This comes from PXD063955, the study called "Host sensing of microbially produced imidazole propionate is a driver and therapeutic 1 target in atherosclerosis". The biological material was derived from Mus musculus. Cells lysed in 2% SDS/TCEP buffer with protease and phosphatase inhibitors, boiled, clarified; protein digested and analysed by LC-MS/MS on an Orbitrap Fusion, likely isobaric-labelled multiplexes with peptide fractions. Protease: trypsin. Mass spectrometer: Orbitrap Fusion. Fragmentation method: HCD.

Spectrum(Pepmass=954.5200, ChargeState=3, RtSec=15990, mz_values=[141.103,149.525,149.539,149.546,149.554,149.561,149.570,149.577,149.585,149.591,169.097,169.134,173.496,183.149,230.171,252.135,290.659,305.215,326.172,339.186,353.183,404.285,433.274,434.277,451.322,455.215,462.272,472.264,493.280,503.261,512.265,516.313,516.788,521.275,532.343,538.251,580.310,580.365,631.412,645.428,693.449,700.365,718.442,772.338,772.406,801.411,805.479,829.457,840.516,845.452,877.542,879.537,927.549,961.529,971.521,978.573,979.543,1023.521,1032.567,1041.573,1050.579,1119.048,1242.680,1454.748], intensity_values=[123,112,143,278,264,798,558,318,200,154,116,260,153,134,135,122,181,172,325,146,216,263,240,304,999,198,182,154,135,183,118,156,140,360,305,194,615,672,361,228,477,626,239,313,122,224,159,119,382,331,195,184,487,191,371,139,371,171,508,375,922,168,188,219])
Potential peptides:
1. (tmtpro)-VQVSSSSAPLDETTDLSFLEK(tmtpro)	0.90
Mods: a TMTpro tag on the N-terminus and a TMTpro tag on K21 | Precursor mass error: +6.2 ppm | Explained intensity: 40% | Protein: Ubiquitin-like modifier-activating enzyme 6 (Uba6, Q8C7R4) | Position in protein: 133-153 | Taxon: Mus musculus | Observed mass: 2860.538 Da | Termini: one end was not made by the enzyme | Stretches of unproven order: P9-L10, D11-L16
Peak assignments: {"451.322": "y1", "1050.579": "b8", "580.365": "y2", "1032.567": "b8-H2O", "927.549": "y5", "693.449": "y3", "840.516": "y4", "979.543": "b7", "631.412": "b3", "326.172": "int PLD", "532.343": "b2", "404.285": "b1", "718.442": "b4", "801.411": "y11^2", "455.215": "int PLDE", "961.529": "b7-H2O", "305.215": "intact tag", "805.479": "b5"}